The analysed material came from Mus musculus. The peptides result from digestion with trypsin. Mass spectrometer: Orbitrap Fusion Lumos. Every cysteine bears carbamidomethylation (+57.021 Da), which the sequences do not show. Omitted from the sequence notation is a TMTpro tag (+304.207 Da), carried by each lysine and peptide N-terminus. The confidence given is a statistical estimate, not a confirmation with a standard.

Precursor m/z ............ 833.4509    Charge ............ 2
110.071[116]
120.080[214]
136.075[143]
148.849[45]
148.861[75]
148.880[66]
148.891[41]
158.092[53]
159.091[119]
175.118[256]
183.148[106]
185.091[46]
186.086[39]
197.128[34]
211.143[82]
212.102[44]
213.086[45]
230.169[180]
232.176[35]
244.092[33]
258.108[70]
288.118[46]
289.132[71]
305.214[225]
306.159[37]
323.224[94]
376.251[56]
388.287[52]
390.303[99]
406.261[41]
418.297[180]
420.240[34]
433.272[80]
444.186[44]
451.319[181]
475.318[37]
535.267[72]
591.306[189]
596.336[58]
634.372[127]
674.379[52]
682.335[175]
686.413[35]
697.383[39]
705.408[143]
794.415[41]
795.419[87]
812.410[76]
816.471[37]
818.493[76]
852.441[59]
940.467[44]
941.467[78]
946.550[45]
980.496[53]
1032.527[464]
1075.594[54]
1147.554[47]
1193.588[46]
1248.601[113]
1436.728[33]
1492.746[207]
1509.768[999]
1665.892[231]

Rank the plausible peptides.
ITDAIQEWVMR
Match confidence: 0.99

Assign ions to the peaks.
158.092 = y1-NH3 | 159.091 = immonium W | 175.118 = y1 | 288.118 = internal TDA | 289.132 = y2-NH3 | 305.214 = tag ion | 306.159 = y2 | 390.303 = a1 | 418.297 = b1 | 444.186 = internal QEW | 591.306 = y4 | 634.372 = b3 | 705.408 = b4 | 818.493 = b5 | 946.550 = b6 | 1032.527 = y8 | 1075.594 = b7 | 1147.554 = y9 | 1248.601 = y10 | 1665.892 = parent

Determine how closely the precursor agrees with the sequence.
By calculation the m/z is 833.4513, which means an error of -0.5 ppm.